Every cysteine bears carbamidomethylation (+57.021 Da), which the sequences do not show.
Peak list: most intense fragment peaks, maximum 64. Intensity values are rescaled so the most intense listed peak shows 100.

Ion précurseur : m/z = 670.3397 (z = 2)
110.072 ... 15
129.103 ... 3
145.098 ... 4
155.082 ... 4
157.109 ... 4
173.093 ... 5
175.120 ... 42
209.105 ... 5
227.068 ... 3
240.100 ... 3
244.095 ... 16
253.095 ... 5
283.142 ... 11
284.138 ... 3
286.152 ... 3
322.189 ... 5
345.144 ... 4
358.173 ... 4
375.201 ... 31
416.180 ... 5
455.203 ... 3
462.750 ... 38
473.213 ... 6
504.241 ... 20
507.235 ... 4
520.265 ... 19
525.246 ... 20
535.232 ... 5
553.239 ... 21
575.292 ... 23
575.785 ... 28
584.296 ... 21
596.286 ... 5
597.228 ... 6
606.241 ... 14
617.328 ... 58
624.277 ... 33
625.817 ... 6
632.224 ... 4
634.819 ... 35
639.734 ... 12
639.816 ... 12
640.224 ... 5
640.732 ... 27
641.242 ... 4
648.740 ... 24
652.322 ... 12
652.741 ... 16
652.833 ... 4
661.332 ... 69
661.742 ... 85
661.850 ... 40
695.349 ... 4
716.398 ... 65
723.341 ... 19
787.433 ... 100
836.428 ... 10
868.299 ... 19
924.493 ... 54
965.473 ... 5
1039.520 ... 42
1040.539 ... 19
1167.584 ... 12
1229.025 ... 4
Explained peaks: 175.120 = y1, 375.201 = y3, 504.241 = y4, 617.328 = y5, 716.398 = y6, 787.433 = y7, 924.493 = y8, 462.750 = y8++, 1039.520 = y9, 520.265 = y9++, 1167.584 = y10, 584.296 = y10++, 634.819 = y11++, 173.093 = b2, 416.180 = b4, 553.239 = b5, 624.277 = b6, 723.341 = b7, 836.428 = b8, 965.473 = b9, 157.109 = y1-H2O, 286.152 = y2-H2O, 358.173 = y3-NH3, 575.292 = y10-H2O++, 575.785 = y10-NH3++, 625.817 = y11-H2O++, 155.082 = b2-H2O, 283.142 = b3-H2O, 535.232 = b5-H2O, 145.098 = a2, 525.246 = a5, 695.349 = a7, 661.332 = precursor-H2O++, 209.105 = internal-HA, 244.095 = internal-QD, 253.095 = internal-DH, 345.144 = internal-TQD, 110.072 = immonium H
Assignment: ATQDHAVLEAER
Reliability: 99%
PTMs: none
Calculated monoisotopic mass: 1338.6528 Da
Precursor error: +9.0 ppm
Bonds covered: 10 of 11
From protein: Cingulin (CGN, Q9P2M7)
Protein positions: 536-547
Taxon: Homo sapiens
Measured neutral mass: 1338.665 Da

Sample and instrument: The sample was taken from Homo sapiens. Acquired with HCD fragmentation.